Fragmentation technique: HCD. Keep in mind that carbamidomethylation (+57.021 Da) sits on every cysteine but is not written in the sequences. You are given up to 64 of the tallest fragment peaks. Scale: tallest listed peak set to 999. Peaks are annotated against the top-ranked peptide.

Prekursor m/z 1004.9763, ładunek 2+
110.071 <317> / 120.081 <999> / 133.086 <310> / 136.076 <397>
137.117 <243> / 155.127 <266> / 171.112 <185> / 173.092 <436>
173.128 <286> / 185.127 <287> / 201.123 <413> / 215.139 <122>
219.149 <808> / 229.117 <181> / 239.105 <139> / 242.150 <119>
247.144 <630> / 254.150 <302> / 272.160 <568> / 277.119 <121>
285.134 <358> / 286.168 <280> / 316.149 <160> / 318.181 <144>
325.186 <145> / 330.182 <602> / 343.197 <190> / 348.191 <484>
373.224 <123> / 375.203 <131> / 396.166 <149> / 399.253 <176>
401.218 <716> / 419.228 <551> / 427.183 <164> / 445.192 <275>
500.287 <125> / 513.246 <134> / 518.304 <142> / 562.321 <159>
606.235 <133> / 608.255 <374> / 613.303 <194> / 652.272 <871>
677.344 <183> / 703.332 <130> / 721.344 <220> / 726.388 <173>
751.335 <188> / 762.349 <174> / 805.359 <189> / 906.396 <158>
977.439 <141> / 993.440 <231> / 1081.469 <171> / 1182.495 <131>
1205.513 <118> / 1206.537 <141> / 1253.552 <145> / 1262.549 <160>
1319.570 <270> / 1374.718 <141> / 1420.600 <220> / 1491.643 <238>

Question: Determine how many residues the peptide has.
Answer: Residues: 19.

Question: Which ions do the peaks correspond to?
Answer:
y2	239.105
y5	652.272
y6	751.335
y8	993.440
y10	1205.513
y11	1262.549
y12	1319.570
y13	1420.600
y14	1491.643
b2	247.144
b3	348.191
b4	419.228
b5	518.304
b3-H2O	330.182
b4-H2O	401.218
b5-H2O	500.287
a2	219.149
internal AV	171.112
internal TA	173.092
internal VT-CO	173.128
internal VT	201.123
internal AVA	242.150
internal VTA-H2O	254.150
internal VTA	272.160
internal FE	277.119
internal HF	285.134
internal TAVA	343.197
internal VHFE	513.246
imm. H	110.071
imm. F	120.081
imm. Y	136.076

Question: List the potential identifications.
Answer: {"FVTAVATGGPDNQVHFEGY": "99%"}

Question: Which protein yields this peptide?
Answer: Nuclear protein localization protein 4 homolog (NPLOC4, Q8TAT6), residues 367 to 385.